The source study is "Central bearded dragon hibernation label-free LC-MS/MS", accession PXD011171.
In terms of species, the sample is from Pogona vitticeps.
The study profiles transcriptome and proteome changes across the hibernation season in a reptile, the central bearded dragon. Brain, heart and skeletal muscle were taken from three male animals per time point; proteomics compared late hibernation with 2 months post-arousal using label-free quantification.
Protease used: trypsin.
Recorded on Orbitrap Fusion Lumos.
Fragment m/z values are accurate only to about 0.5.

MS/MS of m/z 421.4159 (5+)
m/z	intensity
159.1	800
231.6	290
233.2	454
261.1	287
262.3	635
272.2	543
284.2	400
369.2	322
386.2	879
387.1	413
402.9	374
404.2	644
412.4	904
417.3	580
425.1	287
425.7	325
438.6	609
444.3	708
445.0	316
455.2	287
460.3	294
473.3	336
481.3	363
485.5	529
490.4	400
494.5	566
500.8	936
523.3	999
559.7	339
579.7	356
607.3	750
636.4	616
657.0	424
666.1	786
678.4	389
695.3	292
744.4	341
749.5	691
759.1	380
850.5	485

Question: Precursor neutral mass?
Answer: The m/z less the proton mass (1.00728), all multiplied by 5, is 2102.043 Da.

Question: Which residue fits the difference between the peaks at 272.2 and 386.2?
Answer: For a gap of 114.0, the match is asparagine (N), with residue mass 114.0.

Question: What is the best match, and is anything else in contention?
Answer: TKPYPWGDGNHTLLHNPR - almost certain, 99%

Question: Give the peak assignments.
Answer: {"y2": 272.2, "y3": 386.2, "y4": 523.3, "y5": 636.4, "y6": 749.5, "y7": 850.5, "y12 2+": 666.1, "y13 2+": 759.1, "b4": 490.4, "b8 2+ or b4-NH3": 473.3, "W immonium": 159.1}

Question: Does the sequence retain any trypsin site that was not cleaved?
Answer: No, none.

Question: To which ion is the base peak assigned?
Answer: The ion y4 gives the peak at m/z 523.3; it corresponds to the last 4 residues (HNPR), charge 1+.

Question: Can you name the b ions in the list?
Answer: b4.